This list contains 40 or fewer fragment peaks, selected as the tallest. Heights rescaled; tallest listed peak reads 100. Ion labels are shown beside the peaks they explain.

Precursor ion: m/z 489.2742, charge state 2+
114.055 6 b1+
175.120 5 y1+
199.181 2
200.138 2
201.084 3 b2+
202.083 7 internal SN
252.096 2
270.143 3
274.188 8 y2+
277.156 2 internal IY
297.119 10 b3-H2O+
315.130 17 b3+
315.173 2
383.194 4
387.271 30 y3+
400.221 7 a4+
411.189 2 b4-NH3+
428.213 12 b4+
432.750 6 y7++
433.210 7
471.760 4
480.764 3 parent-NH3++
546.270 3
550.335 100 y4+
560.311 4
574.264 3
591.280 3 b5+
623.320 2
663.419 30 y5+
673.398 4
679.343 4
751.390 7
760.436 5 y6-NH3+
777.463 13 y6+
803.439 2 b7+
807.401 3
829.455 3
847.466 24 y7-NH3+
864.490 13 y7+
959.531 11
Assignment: [Acetyl]-ASNIYLVR [near certain, 99%]
Modified residues: acetylation on the N-terminus
Theoretical neutral mass: 976.5342 Da
Intensity explained: 82%
Backbone bonds with an ion: 7 of 7
Organism: Sus scrofa
Precursor neutral mass: 976.534 Da

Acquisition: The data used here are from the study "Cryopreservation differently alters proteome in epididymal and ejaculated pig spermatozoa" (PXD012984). Organism(s): Sus scrofa domesticus. Recorded for this sample: material: spermatozoa. Digestion: trypsin. Data were collected on TripleTOF 5600.